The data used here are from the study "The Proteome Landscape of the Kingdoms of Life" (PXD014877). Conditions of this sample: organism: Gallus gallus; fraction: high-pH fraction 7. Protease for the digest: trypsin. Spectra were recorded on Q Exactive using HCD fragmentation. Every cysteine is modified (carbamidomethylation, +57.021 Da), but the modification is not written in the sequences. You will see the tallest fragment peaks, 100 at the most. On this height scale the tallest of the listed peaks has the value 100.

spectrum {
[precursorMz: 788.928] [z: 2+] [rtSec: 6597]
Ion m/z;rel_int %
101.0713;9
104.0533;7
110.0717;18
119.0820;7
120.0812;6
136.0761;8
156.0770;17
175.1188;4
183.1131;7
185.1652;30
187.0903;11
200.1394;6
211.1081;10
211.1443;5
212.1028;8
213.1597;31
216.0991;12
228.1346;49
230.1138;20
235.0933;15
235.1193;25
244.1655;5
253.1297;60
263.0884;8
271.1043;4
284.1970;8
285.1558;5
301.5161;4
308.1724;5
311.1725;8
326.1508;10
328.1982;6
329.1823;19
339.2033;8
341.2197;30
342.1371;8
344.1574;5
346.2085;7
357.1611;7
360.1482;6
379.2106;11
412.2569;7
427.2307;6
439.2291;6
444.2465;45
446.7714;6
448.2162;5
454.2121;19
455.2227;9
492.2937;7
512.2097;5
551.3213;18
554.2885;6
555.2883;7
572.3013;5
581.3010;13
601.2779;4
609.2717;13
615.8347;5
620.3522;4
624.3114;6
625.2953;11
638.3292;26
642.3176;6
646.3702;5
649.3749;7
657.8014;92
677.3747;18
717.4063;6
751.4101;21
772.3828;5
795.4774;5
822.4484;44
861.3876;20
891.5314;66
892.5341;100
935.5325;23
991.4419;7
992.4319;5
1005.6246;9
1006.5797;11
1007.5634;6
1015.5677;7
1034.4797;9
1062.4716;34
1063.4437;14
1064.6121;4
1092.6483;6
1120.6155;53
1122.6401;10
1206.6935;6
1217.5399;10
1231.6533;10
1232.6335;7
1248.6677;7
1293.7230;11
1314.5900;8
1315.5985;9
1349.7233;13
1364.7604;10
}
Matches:
#1 INTQGGAIALGHPLGAS (0.99)
Calculated monoisotopic mass: 1575.8369 Da; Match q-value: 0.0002; Protein's organism: Gallus gallus; Precursor neutral mass: 1575.841 Da; Peptide ends: one end was not made by the enzyme; Order not fixed by the main ion series: I1-N2, L14-S17
Annotated peaks: {"y5": 444.25, "y6": 581.30, "y7": 638.33, "y8": 751.41, "y9": 822.45, "y10": 935.53, "y11": 1006.58, "y13": 1120.62, "y14": 1248.67, "y15": 1349.72, "b2": 228.13, "b3": 329.18, "b7": 642.32, "b13 2+": 615.83, "y3-H2O": 216.10, "y14-NH3": 1231.65, "b2-NH3": 211.11, "b3-H2O": 311.17, "b4-H2O": 439.23, "b7-H2O": 624.31, "b7-NH3": 625.30, "a2": 200.14, "int(LGH)": 308.17, "int(PLGA)": 339.20, "int(NTQ)": 344.16, "int(ALGH)": 379.21, "imm. Q": 101.07, "imm. H": 110.07}